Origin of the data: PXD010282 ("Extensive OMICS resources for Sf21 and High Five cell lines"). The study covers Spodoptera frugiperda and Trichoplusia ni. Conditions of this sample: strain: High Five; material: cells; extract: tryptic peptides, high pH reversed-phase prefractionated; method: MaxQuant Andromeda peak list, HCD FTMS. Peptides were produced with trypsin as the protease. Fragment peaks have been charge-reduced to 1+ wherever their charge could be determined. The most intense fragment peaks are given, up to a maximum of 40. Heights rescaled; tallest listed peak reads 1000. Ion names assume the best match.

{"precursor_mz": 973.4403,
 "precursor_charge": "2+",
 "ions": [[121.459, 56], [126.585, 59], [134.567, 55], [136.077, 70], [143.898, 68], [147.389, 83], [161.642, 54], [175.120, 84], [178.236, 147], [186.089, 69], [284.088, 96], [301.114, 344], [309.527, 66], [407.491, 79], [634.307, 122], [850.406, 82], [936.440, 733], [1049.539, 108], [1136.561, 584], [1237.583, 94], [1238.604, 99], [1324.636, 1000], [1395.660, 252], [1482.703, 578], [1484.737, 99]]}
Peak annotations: y1 +R = 175.120 | y6 = 634.307 | y9 +SNT = 936.440 | y10 +I = 1049.539 | y11 +S = 1136.561 | y12 +T = 1237.583 | y13 +S = 1324.636 | y14 +A = 1395.660 | y15 +S = 1482.703 | b2 +GQ = 186.089 | b3 +D = 301.114 | b3-NH3 = 284.088 | imm. Y = 136.077
Possible identities:
- GQDYSASTSISNTAASTER: 0.99
Chemical formula: C77H124N24O35; Calculated monoisotopic mass: 1944.8661 Da; Mass error: -0.0 ppm; Matched intensity: 81%; Backbone bonds with an ion: 11 of 18; Neutral mass: 1944.866 Da; Residues whose order the peaks leave open: G1-Q2, S11-T13, A14-E18